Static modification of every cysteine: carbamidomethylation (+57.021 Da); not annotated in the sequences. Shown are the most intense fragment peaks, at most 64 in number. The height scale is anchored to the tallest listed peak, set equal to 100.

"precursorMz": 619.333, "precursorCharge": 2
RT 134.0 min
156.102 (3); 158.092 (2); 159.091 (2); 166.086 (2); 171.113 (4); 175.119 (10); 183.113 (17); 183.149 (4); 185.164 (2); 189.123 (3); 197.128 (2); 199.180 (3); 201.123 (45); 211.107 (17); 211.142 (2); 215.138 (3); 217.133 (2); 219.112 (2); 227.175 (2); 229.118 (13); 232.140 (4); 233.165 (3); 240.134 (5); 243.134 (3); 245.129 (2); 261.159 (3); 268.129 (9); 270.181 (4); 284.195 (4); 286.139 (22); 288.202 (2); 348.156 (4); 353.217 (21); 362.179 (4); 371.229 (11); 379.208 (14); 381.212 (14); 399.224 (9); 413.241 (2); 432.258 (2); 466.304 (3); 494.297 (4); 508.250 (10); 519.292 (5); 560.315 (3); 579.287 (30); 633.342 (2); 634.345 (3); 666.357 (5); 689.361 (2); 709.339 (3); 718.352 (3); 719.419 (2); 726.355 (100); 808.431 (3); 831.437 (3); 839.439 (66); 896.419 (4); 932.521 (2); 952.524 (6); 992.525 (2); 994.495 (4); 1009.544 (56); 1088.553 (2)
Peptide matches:
#1 EVGLIFAEFGR [confident, 99%]
Modifications: none; Molecular formula: C58H88N14O16; Theoretical neutral mass: 1236.6503 Da; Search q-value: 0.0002; Species: Aquifex aeolicus; Termini: one end was not made by the enzyme
Marked peaks:
m/z 726.355: y6
m/z 839.439: y7
m/z 1009.544: y9
m/z 201.123: a2
m/z 579.287: y5
m/z 286.139: b3
m/z 211.107: b2-H2O
m/z 381.212: b4-H2O
m/z 379.208: y3
m/z 229.118: b2
m/z 371.229: a4
m/z 175.119: y1
m/z 508.250: y4
m/z 268.129: b3-H2O
m/z 399.224: b4
m/z 952.524: y8
m/z 171.113: GL internal
m/z 362.179: y3-NH3
m/z 494.297: b5-H2O
m/z 232.140: y2
m/z 284.195: GLI internal
m/z 348.156: FAE internal
m/z 270.181: VGL internal
m/z 199.180: LI-CO internal
m/z 233.165: IF-CO internal
m/z 261.159: IF internal
m/z 219.112: FA internal
m/z 992.525: y9-NH3
m/z 158.092: y1-NH3
m/z 227.175: LI internal

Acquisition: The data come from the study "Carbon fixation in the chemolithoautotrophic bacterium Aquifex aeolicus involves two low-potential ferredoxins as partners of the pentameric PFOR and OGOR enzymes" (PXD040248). Source organism: Aquifex aeolicus. Experimental condition: strain: VF5; material: cells; medium: SME mineral medium with thiosulfate under H2/CO2; time: late exponential phase; extract: total protein extract (5% SDS), S-Trap digestion. Enzyme used for proteolysis: trypsin. Instrument = Q Exactive; fragmentation = HCD.